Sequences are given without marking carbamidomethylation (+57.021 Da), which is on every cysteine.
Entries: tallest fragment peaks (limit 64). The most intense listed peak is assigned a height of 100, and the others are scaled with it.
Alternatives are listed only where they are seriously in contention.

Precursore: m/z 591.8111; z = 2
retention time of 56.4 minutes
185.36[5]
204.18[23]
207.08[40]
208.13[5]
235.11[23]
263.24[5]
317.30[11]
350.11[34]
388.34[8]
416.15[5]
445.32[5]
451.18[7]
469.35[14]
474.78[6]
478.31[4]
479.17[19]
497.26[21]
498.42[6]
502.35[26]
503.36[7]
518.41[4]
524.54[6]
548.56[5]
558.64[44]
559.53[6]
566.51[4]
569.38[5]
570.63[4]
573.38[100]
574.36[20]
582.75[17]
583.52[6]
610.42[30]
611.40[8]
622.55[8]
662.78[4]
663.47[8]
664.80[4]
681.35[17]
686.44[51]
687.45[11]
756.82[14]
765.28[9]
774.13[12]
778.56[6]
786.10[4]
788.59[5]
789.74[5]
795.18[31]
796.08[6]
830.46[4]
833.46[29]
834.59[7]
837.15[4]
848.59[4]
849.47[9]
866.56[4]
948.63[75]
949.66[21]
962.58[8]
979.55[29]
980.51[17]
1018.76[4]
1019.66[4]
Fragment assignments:
mz,ion
204.18,y2+
317.30,y3+
388.34,y4+
502.35,y5+
573.38,y6+
686.44,y7+
833.46,y8+
948.63,y9+
474.78,y9++
235.11,b2+
350.11,b3+
497.26,b4+
610.42,b5+
681.35,b6+
866.56,b8+
979.55,b9+
479.17,b4-H2O+
849.47,b8-NH3+
962.58,b9-NH3+
207.08,a2+
469.35,a4+
582.75,precursor-H2O++
498.42,b4+ isotope
503.36,y5+ isotope
574.36,y6+ isotope
611.40,b5+ isotope
687.45,y7+ isotope
834.59,y8+ isotope
949.66,y9+ isotope
980.51,b9+ isotope
Peptide: SFDFIANALGK
How sure: 99%
Not ruled out: none
Modifications: none; Monoisotopic mass: 1181.6081 Da; Precursor mass error: -0.4 ppm; Protein match: J domain-containing protein (Tb11.01.5190, Q382H7); Position in protein: 277-287; Neutral mass: 1181.608 Da; Order taken from the database: S1-F2, G10-K11

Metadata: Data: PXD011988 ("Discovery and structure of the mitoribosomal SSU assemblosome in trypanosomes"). In terms of species, the sample is from Trypanosoma brucei brucei TREU927. Sample conditions: strain: TREU927; material: affinity-purified mitoribosomal small subunit assembly intermediate. Proteins were proteolysed with trypsin. Note that the instrument was LTQ Orbitrap Elite. Fragment masses are of low resolution, good to about 0.5 m/z.